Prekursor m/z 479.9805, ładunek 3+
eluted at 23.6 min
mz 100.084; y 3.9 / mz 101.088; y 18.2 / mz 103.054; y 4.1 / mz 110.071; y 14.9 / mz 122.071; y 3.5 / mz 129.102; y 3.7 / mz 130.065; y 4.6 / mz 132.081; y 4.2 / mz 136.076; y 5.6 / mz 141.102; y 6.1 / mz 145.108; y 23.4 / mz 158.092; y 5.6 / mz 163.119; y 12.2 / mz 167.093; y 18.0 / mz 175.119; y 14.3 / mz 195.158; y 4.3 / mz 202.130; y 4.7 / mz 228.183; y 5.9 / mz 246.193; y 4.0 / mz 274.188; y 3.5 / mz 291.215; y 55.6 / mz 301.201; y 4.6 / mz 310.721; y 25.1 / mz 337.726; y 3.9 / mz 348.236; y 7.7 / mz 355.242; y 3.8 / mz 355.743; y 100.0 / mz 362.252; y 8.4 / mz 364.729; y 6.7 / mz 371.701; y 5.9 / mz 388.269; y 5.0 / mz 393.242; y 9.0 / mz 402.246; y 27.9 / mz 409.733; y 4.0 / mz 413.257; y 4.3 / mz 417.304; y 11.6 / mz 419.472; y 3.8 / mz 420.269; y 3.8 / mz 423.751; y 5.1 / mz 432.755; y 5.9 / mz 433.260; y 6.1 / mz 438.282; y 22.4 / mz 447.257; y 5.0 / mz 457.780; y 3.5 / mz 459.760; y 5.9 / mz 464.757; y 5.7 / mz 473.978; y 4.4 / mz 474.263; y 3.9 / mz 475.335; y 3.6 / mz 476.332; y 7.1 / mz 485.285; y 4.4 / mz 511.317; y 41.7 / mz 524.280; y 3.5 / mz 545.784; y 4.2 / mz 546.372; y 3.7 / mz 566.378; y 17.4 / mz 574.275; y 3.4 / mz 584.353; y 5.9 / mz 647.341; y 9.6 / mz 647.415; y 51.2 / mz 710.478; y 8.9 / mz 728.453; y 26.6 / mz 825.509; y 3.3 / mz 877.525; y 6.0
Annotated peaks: y3(2+) = 355.743; y1 = 291.215; y6(2+) = 511.317; b4 = 728.453; intact tag = 145.108; y2 = 438.282; b1 = 417.304; y3 = 710.478; b4(2+) = 364.729; PVDK[iTRAQ4plex] internal = 584.353; prec-18(3+) = 473.978; y4(2+) = 413.257; y2-18 = 420.269; y1-17 = 274.188; y4 = 825.509
Hits:
  [iTRAQ4plex]-K[iTRAQ4plex]PVDK[iTRAQ4plex]FK[iTRAQ4plex] - 95%
Modifications: an iTRAQ 4-plex tag on the N-terminus, an iTRAQ 4-plex tag on K1, an iTRAQ 4-plex tag on K5 and an iTRAQ 4-plex tag on K7 | Calculated mass: 1436.9202 Da | Precursor mass error: -0.4 ppm | Explained intensity: 45% | Bond coverage: 5 of 6 | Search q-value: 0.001 | From protein: Lactotransferrin (LTF, P02788) | Residues: 256-262 | Organism: Homo sapiens | Neutral mass: 1436.920 Da | Stretches of unproven order: P2-V3

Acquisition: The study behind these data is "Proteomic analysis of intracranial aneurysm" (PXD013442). The sample is from Homo sapiens. Recorded for this sample: material: brain vessel tissue; groups in itraq mix: control and three intracranial aneurysm subgroups (pooled). Digestion was done with trypsin. Mass spectrometer: LTQ Orbitrap. Fragmentation method: HCD.